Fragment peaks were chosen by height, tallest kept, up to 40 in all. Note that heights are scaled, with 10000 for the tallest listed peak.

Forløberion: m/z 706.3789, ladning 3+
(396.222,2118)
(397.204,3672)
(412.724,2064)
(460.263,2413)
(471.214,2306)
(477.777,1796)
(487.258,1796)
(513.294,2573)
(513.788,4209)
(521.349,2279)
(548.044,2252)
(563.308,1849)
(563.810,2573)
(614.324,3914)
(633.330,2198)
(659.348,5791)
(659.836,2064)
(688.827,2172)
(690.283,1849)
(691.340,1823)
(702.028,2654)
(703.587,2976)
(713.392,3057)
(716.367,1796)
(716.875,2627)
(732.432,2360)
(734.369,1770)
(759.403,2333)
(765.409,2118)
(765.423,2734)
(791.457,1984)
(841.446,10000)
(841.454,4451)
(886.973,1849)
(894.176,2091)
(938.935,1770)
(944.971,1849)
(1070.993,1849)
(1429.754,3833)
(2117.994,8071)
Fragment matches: 614.32: b7 | 713.39: b8 +V | 841.45: b9 +Q | 477.78: b10(2+) +I | 513.29: b11(2+) +A | 659.35: b13(2+) +EY | 765.42: b15(2+) +IV | 886.97: b17(2+) +EN | 412.72: b9-NH3(2+)
Candidate: KGAATNAVQIAEYIVENNLV
Confidence in the match: 90%
Modifications: none
Calculated monoisotopic mass: 2116.1164 Da
Error: -0.7 ppm
Matched intensity: 25%
From protein: Aspartate-semialdehyde dehydrogenase (asd, A0A3M7TC53)
Observed mass: 2116.115 Da
Order not shown by the fragments: K1-A7, E12-Y13, I14-V15, E16-N17, N18-V20

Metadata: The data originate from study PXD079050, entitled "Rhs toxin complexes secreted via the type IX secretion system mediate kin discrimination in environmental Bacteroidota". The sample material stems from Chryseobacterium nematophagum. Conditions of this sample: material: culture supernatant (secreted proteins); time: overnight culture; extract: TCA precipitation. Digestion of the proteins employed trypsin. What were the spectra measured on? timsTOF HT.